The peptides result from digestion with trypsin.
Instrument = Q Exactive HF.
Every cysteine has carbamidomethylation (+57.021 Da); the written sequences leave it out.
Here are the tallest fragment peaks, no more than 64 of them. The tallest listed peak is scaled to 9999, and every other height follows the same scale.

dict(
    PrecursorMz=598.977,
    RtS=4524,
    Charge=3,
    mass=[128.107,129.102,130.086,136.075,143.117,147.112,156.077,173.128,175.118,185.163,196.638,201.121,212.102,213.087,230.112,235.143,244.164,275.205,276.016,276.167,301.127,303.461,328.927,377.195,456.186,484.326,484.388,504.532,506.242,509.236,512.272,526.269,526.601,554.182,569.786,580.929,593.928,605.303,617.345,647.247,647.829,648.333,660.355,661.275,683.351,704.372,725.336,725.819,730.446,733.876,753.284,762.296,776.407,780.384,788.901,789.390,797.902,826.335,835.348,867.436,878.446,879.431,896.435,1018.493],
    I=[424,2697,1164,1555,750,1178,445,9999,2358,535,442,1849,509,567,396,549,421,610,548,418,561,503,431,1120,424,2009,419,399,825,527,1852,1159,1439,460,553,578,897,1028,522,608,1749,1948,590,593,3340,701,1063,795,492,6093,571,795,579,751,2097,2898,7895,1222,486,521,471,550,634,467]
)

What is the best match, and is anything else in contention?
SIQTAVGDRYVVEAMR, probability 0.99

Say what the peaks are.
136.075 imm Y | 173.128 a2 | 175.118 y1 | 201.121 b2 | 212.102 int(QT-18) | 230.112 int(QT) | 377.195 y3 | 506.242 y4 | 512.272 y8^2 | 569.786 y9^2 | 605.303 y5 | 647.829 y11^2 | 648.333 y11^2 13C | 683.351 y12^2 | 704.372 y6 | 733.876 y13^2 | 788.901 y14-18^2 | 789.390 y14-17^2 | 797.902 y14^2 | 867.436 y7

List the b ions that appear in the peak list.
b2.

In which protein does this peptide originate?
Phosphoglucosamine mutase (glmM, A0ABN3ZIP0), residues 301 to 316.

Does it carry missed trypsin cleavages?
The sequence shows 1: after R9.

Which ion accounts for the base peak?
That peak, m/z 173.128, is a2: the first 2 residues (SI), charge 1+, minus CO.